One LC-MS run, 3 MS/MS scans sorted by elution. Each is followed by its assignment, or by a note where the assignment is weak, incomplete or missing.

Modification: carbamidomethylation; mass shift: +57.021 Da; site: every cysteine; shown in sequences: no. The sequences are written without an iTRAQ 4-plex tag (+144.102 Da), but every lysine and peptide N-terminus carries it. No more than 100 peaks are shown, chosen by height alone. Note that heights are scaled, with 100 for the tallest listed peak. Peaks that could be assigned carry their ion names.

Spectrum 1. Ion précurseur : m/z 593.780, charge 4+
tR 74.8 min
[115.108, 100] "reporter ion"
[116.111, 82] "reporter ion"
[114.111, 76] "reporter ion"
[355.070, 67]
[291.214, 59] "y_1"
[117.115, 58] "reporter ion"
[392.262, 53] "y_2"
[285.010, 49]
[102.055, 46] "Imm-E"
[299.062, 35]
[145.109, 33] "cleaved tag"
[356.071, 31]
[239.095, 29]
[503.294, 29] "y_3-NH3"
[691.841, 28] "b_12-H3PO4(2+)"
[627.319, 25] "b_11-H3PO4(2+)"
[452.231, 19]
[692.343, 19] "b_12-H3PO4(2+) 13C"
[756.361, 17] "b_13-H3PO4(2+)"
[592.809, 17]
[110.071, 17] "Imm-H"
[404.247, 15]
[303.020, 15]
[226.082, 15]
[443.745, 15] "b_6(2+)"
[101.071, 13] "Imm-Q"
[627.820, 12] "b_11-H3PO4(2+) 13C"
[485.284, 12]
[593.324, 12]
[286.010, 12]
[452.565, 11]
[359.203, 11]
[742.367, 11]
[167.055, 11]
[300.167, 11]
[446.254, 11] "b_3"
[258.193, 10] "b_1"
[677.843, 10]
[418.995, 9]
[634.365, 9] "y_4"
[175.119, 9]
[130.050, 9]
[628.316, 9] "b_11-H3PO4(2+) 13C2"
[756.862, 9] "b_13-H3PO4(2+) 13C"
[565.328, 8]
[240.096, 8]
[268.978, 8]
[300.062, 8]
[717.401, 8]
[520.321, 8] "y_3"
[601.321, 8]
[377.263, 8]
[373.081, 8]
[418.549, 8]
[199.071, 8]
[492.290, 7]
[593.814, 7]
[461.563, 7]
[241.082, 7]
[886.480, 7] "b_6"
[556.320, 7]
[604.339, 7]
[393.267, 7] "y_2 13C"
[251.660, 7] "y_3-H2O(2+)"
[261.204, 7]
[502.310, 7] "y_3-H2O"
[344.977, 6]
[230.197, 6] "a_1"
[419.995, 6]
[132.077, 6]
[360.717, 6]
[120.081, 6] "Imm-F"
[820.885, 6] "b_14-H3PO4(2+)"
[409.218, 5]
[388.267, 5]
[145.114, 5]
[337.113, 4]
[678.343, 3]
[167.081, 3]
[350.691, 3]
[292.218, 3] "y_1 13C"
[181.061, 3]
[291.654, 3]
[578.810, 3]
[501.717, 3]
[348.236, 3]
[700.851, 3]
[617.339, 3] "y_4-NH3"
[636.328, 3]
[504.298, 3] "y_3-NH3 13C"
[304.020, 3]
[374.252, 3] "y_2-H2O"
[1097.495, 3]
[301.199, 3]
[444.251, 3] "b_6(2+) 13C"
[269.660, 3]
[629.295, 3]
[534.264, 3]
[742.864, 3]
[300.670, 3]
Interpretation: IMGFHRPGSGS[Phospho]EEENQTK (70%) / IMGFHRPGS[Phospho]GSEEENQTK (30%)
Positional isomers that this scan does not fully resolve.
Protein match: Guided entry of tail-anchored proteins factor CAMLG (Camlg, P49070)
Protein positions: 45-62

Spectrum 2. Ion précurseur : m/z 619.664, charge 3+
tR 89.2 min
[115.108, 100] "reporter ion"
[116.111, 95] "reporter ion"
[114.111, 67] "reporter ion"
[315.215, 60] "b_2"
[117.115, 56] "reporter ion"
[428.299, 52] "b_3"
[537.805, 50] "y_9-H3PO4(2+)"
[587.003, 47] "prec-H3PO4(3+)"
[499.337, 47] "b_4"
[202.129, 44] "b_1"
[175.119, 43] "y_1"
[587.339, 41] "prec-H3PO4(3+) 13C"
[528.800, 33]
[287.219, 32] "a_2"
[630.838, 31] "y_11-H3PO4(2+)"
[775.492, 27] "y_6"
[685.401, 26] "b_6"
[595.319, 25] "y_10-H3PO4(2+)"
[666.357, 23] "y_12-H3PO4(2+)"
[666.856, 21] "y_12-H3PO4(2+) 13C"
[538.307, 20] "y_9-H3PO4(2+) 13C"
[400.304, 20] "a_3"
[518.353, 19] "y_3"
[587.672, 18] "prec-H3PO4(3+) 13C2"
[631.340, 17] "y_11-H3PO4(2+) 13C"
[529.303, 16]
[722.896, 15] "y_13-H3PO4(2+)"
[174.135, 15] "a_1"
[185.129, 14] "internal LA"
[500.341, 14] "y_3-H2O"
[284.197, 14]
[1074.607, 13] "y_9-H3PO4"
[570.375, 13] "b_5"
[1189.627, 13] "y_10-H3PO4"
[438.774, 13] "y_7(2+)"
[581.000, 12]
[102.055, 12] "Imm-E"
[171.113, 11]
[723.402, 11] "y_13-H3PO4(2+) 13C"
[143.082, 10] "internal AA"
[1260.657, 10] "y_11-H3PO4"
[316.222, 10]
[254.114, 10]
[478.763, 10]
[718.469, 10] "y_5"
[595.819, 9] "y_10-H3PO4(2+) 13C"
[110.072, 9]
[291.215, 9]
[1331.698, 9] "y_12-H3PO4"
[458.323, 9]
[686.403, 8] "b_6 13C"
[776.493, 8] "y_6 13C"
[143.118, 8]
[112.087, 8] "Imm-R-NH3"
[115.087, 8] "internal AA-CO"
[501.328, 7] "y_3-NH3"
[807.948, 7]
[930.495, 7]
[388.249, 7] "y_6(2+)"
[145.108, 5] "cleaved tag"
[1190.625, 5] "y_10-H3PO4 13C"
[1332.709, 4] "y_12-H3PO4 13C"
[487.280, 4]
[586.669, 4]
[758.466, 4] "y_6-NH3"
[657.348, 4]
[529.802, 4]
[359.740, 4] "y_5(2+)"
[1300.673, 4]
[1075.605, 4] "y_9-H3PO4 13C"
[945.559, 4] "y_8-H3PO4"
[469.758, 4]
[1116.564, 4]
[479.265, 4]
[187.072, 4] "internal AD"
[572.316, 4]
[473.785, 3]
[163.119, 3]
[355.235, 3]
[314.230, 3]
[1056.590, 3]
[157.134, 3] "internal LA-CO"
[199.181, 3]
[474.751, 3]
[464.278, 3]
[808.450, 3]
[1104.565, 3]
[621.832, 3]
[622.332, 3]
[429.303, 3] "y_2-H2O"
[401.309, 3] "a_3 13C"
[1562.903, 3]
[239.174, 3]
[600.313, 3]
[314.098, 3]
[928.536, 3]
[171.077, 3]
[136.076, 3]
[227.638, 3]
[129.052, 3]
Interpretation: GILAADES[Phospho]TGSIAKR (95%) / GILAADEST[Phospho]GSIAKR (5%)
Positional isomers that this scan does not fully resolve.
PTMs: phosphorylation on S8
Elemental formula: C70[13C]6H134N21[15N]2O28P
Calculated monoisotopic mass: 1855.9648 Da
Order taken from the database: E7-S8, S11-I12, A13-K14

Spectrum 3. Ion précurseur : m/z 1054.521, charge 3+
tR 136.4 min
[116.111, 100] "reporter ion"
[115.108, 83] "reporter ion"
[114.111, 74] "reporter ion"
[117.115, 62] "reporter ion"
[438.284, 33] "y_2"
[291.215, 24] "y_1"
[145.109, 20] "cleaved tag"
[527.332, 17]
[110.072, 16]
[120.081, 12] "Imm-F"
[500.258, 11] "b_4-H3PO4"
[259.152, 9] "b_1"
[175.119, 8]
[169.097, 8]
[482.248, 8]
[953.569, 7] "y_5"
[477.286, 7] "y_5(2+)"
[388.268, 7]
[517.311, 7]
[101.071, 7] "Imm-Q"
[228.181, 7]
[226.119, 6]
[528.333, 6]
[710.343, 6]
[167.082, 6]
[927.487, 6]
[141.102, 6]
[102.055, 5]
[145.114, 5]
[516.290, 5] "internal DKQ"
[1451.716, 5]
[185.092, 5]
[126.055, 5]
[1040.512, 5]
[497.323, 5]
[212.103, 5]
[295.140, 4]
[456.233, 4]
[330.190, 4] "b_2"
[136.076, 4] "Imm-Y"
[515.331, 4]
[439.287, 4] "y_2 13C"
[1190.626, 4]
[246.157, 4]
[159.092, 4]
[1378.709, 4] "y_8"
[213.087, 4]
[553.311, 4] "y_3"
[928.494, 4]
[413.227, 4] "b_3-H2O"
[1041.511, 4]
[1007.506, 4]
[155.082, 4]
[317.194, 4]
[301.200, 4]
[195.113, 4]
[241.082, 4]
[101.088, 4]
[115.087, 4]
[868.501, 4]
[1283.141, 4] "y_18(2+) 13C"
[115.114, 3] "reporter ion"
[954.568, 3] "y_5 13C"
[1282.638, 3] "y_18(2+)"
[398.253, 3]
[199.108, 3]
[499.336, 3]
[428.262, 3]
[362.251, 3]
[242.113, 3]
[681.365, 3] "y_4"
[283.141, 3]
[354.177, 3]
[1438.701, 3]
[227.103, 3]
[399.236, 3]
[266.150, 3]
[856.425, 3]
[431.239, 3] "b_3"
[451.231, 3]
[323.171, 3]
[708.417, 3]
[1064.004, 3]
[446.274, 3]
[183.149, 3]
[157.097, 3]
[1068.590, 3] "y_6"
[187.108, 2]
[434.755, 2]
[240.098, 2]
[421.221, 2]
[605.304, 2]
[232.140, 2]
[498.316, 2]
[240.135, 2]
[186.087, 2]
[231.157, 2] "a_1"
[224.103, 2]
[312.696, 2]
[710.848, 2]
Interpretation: NATS[Phospho]PQVQRPSFMDYFDKQDFK (85%)
PTMs: phosphorylation on S4
Elemental formula: C130[13C]9H210N34[15N]3O43PS
Calculated monoisotopic mass: 3160.5055 Da
Protein match: Serine/threonine-protein kinase 3 (Stk3, Q9JI10)
Protein positions: 388-409
Order taken from the database: P5-D14, Y15-F16

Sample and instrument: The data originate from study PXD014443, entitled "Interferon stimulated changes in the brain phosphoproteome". The sample comes from Mus musculus. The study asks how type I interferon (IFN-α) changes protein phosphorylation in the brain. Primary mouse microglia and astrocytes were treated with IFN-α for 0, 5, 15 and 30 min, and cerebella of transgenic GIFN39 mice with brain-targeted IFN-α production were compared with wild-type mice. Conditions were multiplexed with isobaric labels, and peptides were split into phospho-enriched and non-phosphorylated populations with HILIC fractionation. The sample: material: primary astrocytes; extract: singly phosphorylated peptides; fraction: 2. The digesting enzyme was trypsin. Instrument | Q Exactive.